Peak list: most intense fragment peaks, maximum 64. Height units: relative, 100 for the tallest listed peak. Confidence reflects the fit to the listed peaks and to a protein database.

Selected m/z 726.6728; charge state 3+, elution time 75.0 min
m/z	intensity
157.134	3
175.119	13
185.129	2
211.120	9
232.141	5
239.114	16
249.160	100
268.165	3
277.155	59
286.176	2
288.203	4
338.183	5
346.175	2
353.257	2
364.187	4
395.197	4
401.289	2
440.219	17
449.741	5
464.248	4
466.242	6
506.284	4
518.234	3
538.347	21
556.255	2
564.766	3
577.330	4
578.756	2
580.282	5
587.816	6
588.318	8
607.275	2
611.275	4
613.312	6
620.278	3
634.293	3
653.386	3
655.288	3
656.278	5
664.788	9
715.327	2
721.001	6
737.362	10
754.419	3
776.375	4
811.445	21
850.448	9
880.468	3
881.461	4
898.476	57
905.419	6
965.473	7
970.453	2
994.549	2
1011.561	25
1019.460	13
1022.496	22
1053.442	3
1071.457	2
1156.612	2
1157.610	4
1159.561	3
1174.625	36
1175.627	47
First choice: QQVQFYE(-h2o)NHGDIC(cam)ITTSR
How sure: 60%
Other candidates: something unlisted, probability 40%
Observed mass: 2176.997 Da
Marked peaks: y1 175.119 | b2-H2O 239.114 | b3-H2O 338.183 | y3-NH3 346.175 | y4 464.248 | b4-H2O 466.242 | y5 577.330 | y10^2 580.282 | b10^2 607.275 | b5-H2O 613.312 | b11-NH3^2 656.278 | b11^2 664.788 | parent-NH3^3 721.001 | y6 737.362 | b6-H2O 776.375 | y7 850.448 | b7 905.419 | y8 965.473 | b8 1019.460 | y9 1022.496 | y10 1159.561

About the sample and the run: The origin of the sample is Bombyx mori. The protease used was trypsin. Which instrument and fragmentation? Orbitrap Exploris 480 and HCD.